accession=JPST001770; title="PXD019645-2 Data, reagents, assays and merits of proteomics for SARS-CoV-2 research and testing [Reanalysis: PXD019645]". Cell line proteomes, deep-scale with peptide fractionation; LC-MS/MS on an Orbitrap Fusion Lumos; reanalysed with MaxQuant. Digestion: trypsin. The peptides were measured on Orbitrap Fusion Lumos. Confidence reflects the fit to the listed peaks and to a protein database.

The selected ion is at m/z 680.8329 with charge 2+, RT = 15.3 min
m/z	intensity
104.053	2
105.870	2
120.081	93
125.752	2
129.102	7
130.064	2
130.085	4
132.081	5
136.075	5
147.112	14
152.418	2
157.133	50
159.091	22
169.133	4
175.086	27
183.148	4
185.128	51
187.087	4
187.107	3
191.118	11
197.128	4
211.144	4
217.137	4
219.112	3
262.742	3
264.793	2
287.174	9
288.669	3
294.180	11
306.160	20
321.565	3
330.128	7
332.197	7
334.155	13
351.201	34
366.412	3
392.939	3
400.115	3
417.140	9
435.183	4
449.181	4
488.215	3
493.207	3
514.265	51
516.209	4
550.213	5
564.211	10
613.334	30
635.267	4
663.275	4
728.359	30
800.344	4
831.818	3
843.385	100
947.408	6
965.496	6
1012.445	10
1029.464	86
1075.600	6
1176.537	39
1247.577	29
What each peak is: 147.112 is y1 +K, 294.180 is y2 +F, 351.201 is y3 +G, 514.265 is y4 +Y, 613.334 is y5 +V, 728.359 is y6 +D, 843.385 is y7 +D, 1029.464 is y8 +W, 1176.537 is y9 +F, 1247.577 is y10 +A, 185.128 is b2 +IA, 332.197 is b3 +F, 129.102 is y1-H2O, 130.085 is y1-NH3, 1012.445 is y8-NH3, 157.133 is a2, 191.118 is int(AF-CO), 219.112 is int(AF), 306.160 is int(FW-CO), 330.128 is int(DDV), 334.155 is int(FW), 417.140 is int(WDD), 435.183 is int(DVYG), 449.181 is int(FWD), 516.209 is int(WDDV), 564.211 is int(FWDD), 120.081 is immonium F, 136.075 is immonium Y, 159.091 is immonium W
Best hit: IAFWDDVYGFK
Assignment confidence: high
Modified residues: none | Explained intensity: 84% | Bonds covered: 10 of 10 | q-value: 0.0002 | Neutral mass: 1359.651 Da